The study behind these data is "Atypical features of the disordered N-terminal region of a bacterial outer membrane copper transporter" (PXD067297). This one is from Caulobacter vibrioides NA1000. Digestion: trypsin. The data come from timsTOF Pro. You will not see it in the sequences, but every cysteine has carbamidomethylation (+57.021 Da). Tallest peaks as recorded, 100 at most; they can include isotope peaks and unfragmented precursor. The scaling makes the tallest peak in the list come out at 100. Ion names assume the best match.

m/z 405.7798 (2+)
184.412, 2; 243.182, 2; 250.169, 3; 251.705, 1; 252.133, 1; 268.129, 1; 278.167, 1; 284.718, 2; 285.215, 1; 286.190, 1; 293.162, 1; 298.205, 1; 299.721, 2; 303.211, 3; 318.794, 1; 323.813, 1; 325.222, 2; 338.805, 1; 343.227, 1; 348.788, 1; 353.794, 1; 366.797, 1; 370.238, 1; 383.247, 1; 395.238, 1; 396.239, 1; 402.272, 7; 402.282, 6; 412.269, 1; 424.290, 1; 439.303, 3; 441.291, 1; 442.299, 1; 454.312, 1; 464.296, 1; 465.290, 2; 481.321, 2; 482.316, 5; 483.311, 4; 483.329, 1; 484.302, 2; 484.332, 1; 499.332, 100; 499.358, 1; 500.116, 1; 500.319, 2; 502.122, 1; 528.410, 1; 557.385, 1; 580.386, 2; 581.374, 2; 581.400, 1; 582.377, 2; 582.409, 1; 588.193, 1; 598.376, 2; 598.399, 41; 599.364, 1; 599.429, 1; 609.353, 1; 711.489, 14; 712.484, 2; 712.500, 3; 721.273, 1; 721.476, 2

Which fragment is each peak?
mz,ion
303.211,y2 +KR
402.282,y3 +V
499.332,y4 +P
250.169,y4^2+
598.399,y5 +V
711.489,y6 +L
286.190,y2-17
481.321,y4-18
581.374,y5-17
325.222,PVK internal
424.290,VPVK internal
582.377,y5-17 13C

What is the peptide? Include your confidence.
VLVPVKR (99%)